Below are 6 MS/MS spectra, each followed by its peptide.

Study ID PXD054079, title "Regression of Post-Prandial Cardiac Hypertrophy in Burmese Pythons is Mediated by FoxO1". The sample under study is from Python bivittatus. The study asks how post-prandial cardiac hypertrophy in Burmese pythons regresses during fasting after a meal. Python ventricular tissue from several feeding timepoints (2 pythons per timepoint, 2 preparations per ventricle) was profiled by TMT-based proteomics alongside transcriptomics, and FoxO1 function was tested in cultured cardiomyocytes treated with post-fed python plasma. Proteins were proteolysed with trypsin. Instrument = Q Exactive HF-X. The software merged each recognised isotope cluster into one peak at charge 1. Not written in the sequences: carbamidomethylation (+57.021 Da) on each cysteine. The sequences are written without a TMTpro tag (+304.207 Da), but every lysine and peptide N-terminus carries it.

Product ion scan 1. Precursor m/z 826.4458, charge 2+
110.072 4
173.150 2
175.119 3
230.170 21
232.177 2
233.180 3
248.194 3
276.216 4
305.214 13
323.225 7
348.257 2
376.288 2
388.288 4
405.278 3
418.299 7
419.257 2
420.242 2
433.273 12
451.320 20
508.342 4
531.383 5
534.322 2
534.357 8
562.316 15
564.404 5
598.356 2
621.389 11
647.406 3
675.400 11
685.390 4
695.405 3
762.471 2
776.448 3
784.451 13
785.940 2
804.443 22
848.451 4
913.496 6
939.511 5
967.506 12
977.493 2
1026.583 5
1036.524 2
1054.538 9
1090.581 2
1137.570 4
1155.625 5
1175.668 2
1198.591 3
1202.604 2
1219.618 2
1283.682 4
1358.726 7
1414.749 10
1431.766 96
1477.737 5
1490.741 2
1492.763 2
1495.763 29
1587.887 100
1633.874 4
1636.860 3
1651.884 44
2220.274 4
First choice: QELEYSM[Oxidation]K, 99%
Modifications: oxidation on M7
Molecular formula: C60[13C]14H120N12[15N]4O23S
Mass error: -0.8 ppm
Matched peaks: {"305.21": "tag ion", "405.28": "a1", "433.27": "b1", "451.32": "y1", "534.32": "a2", "534.36": "y2-CH4SO", "562.32": "b2", "598.36": "y2", "621.39": "y3-CH4SO", "647.41": "a3", "675.40": "b3", "685.39": "y3", "776.45": "a4", "784.45": "y4-CH4SO", "804.44": "b4", "848.45": "y4", "913.50": "y5-CH4SO", "939.51": "a5", "967.51": "b5", "977.49": "y5", "1026.58": "y6-CH4SO", "1036.52": "b6-H2O", "1054.54": "b6", "1090.58": "y6", "1137.57": "b7-CH4SO", "1155.63": "y7-CH4SO", "1202.60": "y7-NH3", "1219.62": "y7", "1651.88": "prec"}

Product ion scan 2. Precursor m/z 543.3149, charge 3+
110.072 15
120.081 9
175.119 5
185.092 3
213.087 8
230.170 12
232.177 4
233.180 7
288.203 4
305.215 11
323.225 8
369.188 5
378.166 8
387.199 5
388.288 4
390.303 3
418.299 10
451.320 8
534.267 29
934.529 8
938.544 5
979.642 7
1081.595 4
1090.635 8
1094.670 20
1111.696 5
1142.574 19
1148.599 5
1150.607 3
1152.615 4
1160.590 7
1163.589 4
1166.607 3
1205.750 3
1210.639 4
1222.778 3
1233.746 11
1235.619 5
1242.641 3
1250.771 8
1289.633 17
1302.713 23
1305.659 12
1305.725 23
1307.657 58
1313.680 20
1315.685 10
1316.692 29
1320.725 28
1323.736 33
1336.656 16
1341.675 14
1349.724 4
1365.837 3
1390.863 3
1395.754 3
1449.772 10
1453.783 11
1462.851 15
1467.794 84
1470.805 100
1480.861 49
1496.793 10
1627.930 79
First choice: LEKDRPDF, 90%
Modifications: only the fixed ones
Molecular formula: C61[13C]14H120N14[15N]4O21
Mass error: +0.1 ppm
Matched peaks: {"120.08": "immonium F", "305.22": "tag ion", "378.17": "y3", "390.30": "a1", "418.30": "b1", "534.27": "y4", "979.64": "b3", "1081.60": "y6", "1094.67": "b4", "1210.64": "y7", "1222.78": "a5", "1233.75": "b5-NH3", "1250.77": "b5", "1462.85": "b7", "1627.93": "prec"}

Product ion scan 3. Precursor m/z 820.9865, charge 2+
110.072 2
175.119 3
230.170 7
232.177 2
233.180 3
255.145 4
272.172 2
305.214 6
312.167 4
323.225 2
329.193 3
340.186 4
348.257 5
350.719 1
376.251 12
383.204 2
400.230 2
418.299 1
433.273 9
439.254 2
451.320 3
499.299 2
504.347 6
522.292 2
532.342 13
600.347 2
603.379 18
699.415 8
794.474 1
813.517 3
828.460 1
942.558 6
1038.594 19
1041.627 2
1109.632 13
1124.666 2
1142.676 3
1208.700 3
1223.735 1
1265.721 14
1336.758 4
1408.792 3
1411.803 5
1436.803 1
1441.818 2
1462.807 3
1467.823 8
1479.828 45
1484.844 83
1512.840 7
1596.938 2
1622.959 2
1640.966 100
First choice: AGVAPLEVTVAGPR, 99%
Modifications: only the fixed ones
Molecular formula: C67[13C]7H126N18[15N]2O21
Mass error: +0.2 ppm
Matched peaks: {"175.12": "y1", "255.15": "y2-NH3", "272.17": "y2", "305.21": "tag ion", "312.17": "y3-NH3", "329.19": "y3", "340.19": "int(PLE)", "348.26": "a1", "376.25": "b1", "383.20": "y4-NH3", "400.23": "y4", "433.27": "b2", "439.25": "int(PLEV)", "499.30": "y5", "504.35": "a3", "532.34": "b3", "600.35": "y6", "603.38": "b4", "699.42": "y7", "813.52": "b6", "828.46": "y8", "942.56": "b7", "1038.59": "y10", "1041.63": "b8", "1109.63": "y11", "1124.67": "b9-H2O", "1142.68": "b9", "1208.70": "y12", "1223.74": "b10-H2O", "1265.72": "y13", "1640.97": "prec"}

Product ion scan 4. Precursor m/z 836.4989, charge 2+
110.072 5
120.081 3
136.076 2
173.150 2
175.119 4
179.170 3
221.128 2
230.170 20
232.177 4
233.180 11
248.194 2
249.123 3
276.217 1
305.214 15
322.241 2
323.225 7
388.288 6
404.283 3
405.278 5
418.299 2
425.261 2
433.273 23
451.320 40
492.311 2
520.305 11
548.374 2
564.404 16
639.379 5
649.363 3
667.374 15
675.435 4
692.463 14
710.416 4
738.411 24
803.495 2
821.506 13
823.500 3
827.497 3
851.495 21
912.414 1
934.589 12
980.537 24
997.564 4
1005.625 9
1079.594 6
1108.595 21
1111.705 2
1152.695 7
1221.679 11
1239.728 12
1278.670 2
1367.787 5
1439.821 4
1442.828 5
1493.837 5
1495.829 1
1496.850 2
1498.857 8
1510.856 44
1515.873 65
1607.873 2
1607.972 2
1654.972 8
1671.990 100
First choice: QSFALEQLK, 99%
Modifications: only the fixed ones
Molecular formula: C64[13C]14H128N14[15N]4O21
Mass error: -1.2 ppm
Matched peaks: {"120.08": "immonium F", "305.21": "tag ion", "405.28": "a1", "433.27": "b1", "451.32": "y1", "492.31": "a2", "520.31": "b2", "564.40": "y2", "639.38": "a3", "649.36": "b3-H2O", "667.37": "b3", "675.44": "y3-NH3", "692.46": "y3", "710.42": "a4", "738.41": "b4", "803.50": "y4-H2O", "821.51": "y4", "823.50": "a5", "827.50": "prec-H2O 2+", "851.50": "b5", "934.59": "y5", "980.54": "b6", "1005.63": "y6", "1108.60": "b7", "1152.70": "y7", "1221.68": "b8", "1239.73": "y8", "1671.99": "prec"}

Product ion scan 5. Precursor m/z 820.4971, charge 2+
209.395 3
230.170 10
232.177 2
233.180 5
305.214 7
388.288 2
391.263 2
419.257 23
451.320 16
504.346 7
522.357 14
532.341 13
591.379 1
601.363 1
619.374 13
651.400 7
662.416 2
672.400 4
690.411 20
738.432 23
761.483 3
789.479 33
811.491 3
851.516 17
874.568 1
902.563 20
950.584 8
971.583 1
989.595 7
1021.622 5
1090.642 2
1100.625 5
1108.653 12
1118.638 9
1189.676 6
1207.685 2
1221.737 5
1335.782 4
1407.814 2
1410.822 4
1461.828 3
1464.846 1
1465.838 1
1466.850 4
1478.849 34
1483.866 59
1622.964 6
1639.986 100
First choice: NISAVISEAK, 99%
Modifications: only the fixed ones
Molecular formula: C60[13C]14H128N14[15N]4O22
Mass error: -0.3 ppm
Matched peaks: {"305.21": "tag ion", "391.26": "a1", "419.26": "b1", "451.32": "y1", "504.35": "a2", "522.36": "y2", "532.34": "b2", "591.38": "a3", "601.36": "b3-H2O", "619.37": "b3", "651.40": "y3", "662.42": "a4", "672.40": "b4-H2O", "690.41": "b4", "738.43": "y4", "761.48": "a5", "789.48": "b5", "811.49": "prec-H2O 2+", "851.52": "y5", "874.57": "a6", "902.56": "b6", "950.58": "y6", "971.58": "b7-H2O", "989.60": "b7", "1021.62": "y7", "1090.64": "y8-H2O", "1100.63": "b8-H2O", "1108.65": "y8", "1118.64": "b8", "1189.68": "b9", "1221.74": "y9", "1639.99": "prec"}

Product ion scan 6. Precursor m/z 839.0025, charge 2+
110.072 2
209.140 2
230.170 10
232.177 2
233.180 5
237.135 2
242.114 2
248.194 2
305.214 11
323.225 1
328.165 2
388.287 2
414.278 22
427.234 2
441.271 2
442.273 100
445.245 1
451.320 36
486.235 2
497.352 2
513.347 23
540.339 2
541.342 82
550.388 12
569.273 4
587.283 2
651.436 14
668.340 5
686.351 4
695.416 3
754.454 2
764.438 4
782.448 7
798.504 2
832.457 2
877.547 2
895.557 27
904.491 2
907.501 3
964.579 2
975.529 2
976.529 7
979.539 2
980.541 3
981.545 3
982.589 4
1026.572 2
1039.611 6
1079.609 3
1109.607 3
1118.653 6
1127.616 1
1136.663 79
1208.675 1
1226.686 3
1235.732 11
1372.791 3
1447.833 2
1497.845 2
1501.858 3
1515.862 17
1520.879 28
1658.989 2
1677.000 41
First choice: HVPGSPFTVK, 99%
Modifications: only the fixed ones
Molecular formula: C66[13C]14H127N15[15N]4O19
Mass error: -0.1 ppm
Matched peaks: {"110.07": "immonium H", "242.11": "int(PGS)", "305.21": "tag ion", "414.28": "a1", "442.27": "b1", "445.25": "int(PFTV)", "451.32": "y1", "486.24": "int(PGSPF)", "513.35": "a2", "541.34": "b2", "550.39": "y2", "587.28": "int(PGSPFT)", "651.44": "y3", "695.42": "b4", "754.45": "a5", "764.44": "b5-H2O", "782.45": "b5", "798.50": "y4", "877.55": "y5-H2O", "895.56": "y5", "964.58": "y6-H2O", "982.59": "y6", "1026.57": "b7", "1039.61": "y7", "1109.61": "b8-H2O", "1118.65": "y8-H2O", "1127.62": "b8", "1136.66": "y8", "1208.68": "b9-H2O", "1226.69": "b9", "1235.73": "y9", "1677.00": "prec"}